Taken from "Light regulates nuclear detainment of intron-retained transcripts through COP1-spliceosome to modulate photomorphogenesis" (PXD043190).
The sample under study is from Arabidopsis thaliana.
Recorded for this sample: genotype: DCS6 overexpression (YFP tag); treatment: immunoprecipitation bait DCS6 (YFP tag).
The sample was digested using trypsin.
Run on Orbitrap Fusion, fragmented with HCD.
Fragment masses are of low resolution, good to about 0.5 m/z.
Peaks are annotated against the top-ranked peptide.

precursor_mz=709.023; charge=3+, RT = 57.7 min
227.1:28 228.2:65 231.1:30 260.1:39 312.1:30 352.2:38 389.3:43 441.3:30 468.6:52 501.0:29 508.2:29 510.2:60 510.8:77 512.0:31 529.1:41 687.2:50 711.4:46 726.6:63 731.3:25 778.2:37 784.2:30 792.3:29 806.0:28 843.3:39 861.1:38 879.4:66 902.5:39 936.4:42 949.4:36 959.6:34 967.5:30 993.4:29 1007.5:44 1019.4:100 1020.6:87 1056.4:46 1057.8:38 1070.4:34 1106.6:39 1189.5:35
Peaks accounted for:
b2 228.2
y5^2 312.1
y4 508.2
y9^2 510.2
y14^2 784.2
b8 936.4
y17^2 949.4
b9 1007.5
y9 1019.4
b10 1106.6
y11 1189.5
Putative IDs:
#1 INSENQHLAVPEAVDFVDK (90%)
Explained intensity: 30% | Bonds covered: 7 of 18 | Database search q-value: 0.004 | Precursor neutral mass: 2124.047 Da | Specificity: one end was not made by the enzyme